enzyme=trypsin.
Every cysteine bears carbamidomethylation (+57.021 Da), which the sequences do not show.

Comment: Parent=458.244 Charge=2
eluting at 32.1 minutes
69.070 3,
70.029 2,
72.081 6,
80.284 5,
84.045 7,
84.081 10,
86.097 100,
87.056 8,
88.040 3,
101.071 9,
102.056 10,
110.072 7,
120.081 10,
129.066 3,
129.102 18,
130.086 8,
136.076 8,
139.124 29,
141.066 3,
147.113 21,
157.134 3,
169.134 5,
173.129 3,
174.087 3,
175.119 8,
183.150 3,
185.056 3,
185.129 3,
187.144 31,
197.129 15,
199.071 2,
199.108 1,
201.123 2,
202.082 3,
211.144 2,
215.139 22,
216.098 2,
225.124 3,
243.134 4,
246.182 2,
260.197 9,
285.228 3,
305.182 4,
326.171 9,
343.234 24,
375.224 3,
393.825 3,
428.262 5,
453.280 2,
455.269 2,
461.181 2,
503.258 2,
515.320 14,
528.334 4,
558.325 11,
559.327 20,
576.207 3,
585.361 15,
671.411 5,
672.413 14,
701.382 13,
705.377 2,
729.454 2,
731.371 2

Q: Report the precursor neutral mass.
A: With 1.00728 as the proton mass, (m/z − 1.00728) × 2 = 914.473 Da.

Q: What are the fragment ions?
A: 84.045: immonium E-H2O, 84.081: immonium K-NH3, 86.097: immonium L/I, 87.056: a1, 88.040: immonium D, 102.056: immonium E, 129.102: y1-H2O, 130.086: y1-NH3, 147.113: y1, 174.087: a2, 185.056: b2-NH3, 202.082: b2, 260.197: y2, 326.171: int(PLD), 375.224: y3, 585.361: y5

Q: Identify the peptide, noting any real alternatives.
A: NSEPLDLK (99%)

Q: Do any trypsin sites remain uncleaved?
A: None present.

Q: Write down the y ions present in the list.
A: y1, y2, y3 and y5.

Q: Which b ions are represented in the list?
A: b2.